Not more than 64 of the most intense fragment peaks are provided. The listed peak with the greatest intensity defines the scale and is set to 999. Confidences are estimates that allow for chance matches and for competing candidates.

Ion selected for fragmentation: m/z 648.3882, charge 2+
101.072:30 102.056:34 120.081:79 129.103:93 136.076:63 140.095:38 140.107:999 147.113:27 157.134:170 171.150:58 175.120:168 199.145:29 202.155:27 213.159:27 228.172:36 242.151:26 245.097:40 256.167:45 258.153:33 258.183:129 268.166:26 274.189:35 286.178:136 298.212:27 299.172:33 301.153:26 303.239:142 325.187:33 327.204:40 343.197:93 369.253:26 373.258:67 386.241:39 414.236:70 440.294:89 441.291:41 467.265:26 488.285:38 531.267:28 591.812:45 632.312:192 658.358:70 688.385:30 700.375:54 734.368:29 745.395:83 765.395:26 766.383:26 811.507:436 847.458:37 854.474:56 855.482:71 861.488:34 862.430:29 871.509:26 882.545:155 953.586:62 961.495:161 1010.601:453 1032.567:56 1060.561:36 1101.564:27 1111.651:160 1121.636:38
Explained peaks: y1 +R 175.120 | y2 +V 274.189 | y3 +V 373.258 | y4 +D 488.285 | y7 +PII 811.507 | y8 +A 882.545 | y9 +A 953.586 | y10 +G 1010.601 | y11 +T 1111.651 | b2 +K(+56.03)T 286.178 | b3 +G 343.197 | b4 +A 414.236 | b2-18 268.166 | b3-18 325.187 | b5-18 467.265 | a1 157.134 | a2 258.183 | a4 386.241 | int(VV-28) 171.150 | int(VV) 199.145 | int(TGAA) 301.153
Candidate: K(+56.03)TGAAPIIDVVR
Reliability: 90%
Chemical formula: C58H102N16O17
Calculated monoisotopic mass: 1294.7609 Da
Intensity explained: 43%
Bond coverage: 9 of 11
Residues the ladder does not order: P6-I8

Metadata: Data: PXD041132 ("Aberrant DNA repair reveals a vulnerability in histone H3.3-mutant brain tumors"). Species sampled: Homo sapiens. The sample: strain: U2OS; material: cells (histone gel bands from total extract). The peptides come from proteins digested with trypsin. Run on Q Exactive HF, fragmented with HCD.